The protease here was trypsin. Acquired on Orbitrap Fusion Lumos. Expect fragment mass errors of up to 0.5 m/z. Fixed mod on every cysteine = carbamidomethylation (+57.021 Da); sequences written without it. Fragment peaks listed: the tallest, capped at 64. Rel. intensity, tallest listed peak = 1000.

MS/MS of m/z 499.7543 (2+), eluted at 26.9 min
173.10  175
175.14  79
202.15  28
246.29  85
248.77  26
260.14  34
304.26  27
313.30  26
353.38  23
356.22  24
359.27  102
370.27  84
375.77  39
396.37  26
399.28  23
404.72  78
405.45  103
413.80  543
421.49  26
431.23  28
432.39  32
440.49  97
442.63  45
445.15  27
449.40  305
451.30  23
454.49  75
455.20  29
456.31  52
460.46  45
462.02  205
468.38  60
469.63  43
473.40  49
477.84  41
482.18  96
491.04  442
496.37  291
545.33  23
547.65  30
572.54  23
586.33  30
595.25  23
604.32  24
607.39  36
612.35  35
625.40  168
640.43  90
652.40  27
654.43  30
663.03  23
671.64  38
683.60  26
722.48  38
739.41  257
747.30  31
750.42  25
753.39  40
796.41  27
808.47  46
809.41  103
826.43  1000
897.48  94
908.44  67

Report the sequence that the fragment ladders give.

Precursor m/z 499.7543 at 2+ works out to 997.494 Da neutral mass.

y series | from C-terminus | start H2O + H+ (19.018):
y1 175.14: +156.12 = R
y2 246.29: +71.15 = A
y3 359.27: +112.98 = L/I
y4 496.37: +137.10 = H
y5 625.40: +129.03 = E
y6 739.41: +114.01 = N
y7 826.43: +87.02 = S
y8 897.48: +71.05 = A
Remainder from the last y ion to MH+: 101.02 = T

b ladder, starting at 1.007 for a proton, read from the N-terminus:
b2 173.10: +172.09 = a gap (could be A + T, or D + G, in either order)
b3 260.14: +87.04 = S
b? 640.43: +380.29 = a gap that this step does not resolve
b? 753.39: +112.96 = L/I
Subtract the last b ion from the whole peptide (MH+, less water): 227.10 = a gap (could be A + R, or K/Q + V, or L/I + N, in either order)

The peptide matched here is TASNEHLAR; its mass is calculated as 997.494 Da. These steps cannot tell L from I.

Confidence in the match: near certain
Fragment assignments: b2 = 173.10 | y1 = 175.14 | y2 = 246.29 | b3 = 260.14 | b4-H2O = 356.22 | y3 = 359.27 | y6++ = 370.27 | y7++ = 413.80 | y8-H2O++ = 440.49 | y8++ = 449.40 | p-H2O++ = 491.04 | y4 = 496.37 | y5-H2O = 607.39 | a6 = 612.35 | y5 = 625.40 | b6 = 640.43 | y6-NH3 = 722.48 | y6 = 739.41 | b7 = 753.39 | a8 = 796.41 | y7-H2O = 808.47 | y7-NH3 = 809.41 | y7 = 826.43 | y8 = 897.48